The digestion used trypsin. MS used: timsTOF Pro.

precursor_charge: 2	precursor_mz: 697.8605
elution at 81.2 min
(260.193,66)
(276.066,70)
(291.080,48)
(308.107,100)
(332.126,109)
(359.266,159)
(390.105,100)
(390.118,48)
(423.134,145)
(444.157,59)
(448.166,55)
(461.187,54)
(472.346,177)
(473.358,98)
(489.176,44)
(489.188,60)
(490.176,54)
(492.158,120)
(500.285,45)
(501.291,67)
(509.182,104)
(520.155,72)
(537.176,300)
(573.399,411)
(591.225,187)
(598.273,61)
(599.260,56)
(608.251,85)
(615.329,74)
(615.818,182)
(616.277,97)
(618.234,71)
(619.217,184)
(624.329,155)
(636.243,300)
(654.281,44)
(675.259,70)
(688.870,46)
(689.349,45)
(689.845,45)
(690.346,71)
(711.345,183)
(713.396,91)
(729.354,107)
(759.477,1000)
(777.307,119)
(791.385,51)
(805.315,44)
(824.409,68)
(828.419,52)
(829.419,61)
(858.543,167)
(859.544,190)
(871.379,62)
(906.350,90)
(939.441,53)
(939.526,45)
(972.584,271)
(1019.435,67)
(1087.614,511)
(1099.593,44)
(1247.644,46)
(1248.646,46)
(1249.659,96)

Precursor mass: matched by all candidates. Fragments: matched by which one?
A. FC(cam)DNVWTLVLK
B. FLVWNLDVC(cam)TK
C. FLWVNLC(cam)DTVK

The answer is FC(cam)DNVWTLVLK, option A. Tally of matched b and y ions: 14 for A, 2 for B and 2 for C.

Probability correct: 99%
Fragment assignments: 260.193 -> y2, 276.066 -> C(cam)D internal, 308.107 -> b2, 359.266 -> y3, 390.105 -> C(cam)DN internal, 423.134 -> b3, 472.346 -> y4, 489.176 -> C(cam)DNV internal, 500.285 -> VWTL internal, 509.182 -> a4, 520.155 -> b4-NH3, 537.176 -> b4, 573.399 -> y5, 608.251 -> a5, 615.329 -> y10-H2O++, 615.818 -> y10-NH3++, 618.234 -> b5-H2O, 619.217 -> b5-NH3, 624.329 -> y10++, 636.243 -> b5, 689.349 -> prec-NH3++, 689.845 -> prec-NH3++ iso1, 690.346 -> prec-NH3++ iso2, 759.477 -> y6, 858.543 -> y7, 906.350 -> b7-NH3, 972.584 -> y8, 1019.435 -> b8-NH3, 1087.614 -> y9, 1247.644 -> y10, 1248.646 -> y10 iso1